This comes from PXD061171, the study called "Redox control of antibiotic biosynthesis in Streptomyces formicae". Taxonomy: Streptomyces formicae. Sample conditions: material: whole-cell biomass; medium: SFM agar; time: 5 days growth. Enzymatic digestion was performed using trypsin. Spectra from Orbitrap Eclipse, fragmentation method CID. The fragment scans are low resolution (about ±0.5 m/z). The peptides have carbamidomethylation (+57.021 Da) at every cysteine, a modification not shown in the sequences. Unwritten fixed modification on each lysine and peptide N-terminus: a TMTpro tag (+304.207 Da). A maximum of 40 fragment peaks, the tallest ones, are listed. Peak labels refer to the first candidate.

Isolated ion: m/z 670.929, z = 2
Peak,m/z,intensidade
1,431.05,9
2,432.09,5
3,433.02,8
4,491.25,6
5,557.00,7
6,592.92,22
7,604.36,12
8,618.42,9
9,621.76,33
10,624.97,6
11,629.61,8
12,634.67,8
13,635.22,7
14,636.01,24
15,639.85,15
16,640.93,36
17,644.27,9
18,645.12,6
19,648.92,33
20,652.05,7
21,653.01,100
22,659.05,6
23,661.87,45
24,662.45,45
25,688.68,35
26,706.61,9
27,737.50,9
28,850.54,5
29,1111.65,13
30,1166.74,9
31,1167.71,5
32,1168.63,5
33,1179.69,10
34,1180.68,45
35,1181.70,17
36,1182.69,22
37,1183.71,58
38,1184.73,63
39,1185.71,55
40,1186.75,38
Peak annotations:
491.25: y5+
604.36: y6+
737.50: b1+
850.54: b2+
1166.74: b6+
661.87: precursor-H2O++
1167.71: b6+ isotope
Assignment: KIGTTGR (good)
Molecular formula: C46[13C]14H107N13[15N]4O16
Protein: Adenylosuccinate synthetase (purA, A0A291QCP7)
Residues: 124-130
Precursor neutral mass: 1339.843 Da
Stretches of unproven order: G3-G6